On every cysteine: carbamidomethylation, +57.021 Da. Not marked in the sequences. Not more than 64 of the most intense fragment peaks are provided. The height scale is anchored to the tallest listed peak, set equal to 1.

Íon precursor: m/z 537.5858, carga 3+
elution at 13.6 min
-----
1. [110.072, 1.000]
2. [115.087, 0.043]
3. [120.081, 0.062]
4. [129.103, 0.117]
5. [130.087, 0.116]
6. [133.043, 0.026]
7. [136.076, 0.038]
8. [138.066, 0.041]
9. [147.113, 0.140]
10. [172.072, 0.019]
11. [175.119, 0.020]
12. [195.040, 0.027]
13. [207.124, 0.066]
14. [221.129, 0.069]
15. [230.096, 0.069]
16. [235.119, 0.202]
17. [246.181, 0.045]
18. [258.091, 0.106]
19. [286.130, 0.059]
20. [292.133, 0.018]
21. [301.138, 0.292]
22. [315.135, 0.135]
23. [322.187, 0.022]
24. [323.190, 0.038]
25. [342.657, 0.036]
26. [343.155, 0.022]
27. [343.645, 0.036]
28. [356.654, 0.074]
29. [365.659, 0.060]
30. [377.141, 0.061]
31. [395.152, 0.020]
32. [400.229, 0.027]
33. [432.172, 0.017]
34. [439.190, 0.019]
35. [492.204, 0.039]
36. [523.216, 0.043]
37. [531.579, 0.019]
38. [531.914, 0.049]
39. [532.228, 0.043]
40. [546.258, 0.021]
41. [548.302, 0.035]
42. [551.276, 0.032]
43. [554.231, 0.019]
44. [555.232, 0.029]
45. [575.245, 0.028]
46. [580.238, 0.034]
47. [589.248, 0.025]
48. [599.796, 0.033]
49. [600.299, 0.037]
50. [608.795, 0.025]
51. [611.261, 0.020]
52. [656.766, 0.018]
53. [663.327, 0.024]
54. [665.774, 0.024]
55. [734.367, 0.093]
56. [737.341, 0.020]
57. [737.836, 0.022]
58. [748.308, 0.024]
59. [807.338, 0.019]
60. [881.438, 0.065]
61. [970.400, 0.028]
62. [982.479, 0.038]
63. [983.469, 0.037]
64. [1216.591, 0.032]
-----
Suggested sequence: HPCPHTFADNSTVK 0.99
Chemical formula: C69H103N21O22S
Theoretical neutral mass: 1609.7307 Da
Bonds covered: 12 of 13
From protein: Lectin (LOC106597314, A0A1S3QVR5)
Order taken from the database: S11-T12
Assigned peaks: immonium H = 110.072; immonium F = 120.081; y1-H2O+ = 129.103; y1-NH3+ = 130.087; immonium C(cam) = 133.043; y1+ = 147.113; a2+ = 207.124; internal PC-CO = 230.096; b2+ = 235.119; y2+ = 246.181; internal PC = 258.091; b5++ = 315.135; b6-H2O++ = 356.654; b6++ = 365.659; b3-H2O+ = 377.141; b3+ = 395.152; b7++ = 439.190; b4+ = 492.204; b9-H2O++ = 523.216; p-H2O+++ = 531.579; p-NH3+++ = 531.914; b9++ = 532.228; y5+ = 548.302; y10-H2O++ = 551.276; b10-H2O++ = 580.238; b10++ = 589.248; y11-H2O++ = 599.796; y11-NH3++ = 600.299; y11++ = 608.795; b5-H2O+ = 611.261; y6+ = 663.327; y7+ = 734.367; y13++ = 737.341; y13++ 13C = 737.836; y8+ = 881.438; y9+ = 982.479; y11+ = 1216.591

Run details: The sample originates from Salmo salar. Sample details: material: blood serum. The proteins were cleaved with trypsin. Instrument: Q Exactive; fragmentation: HCD.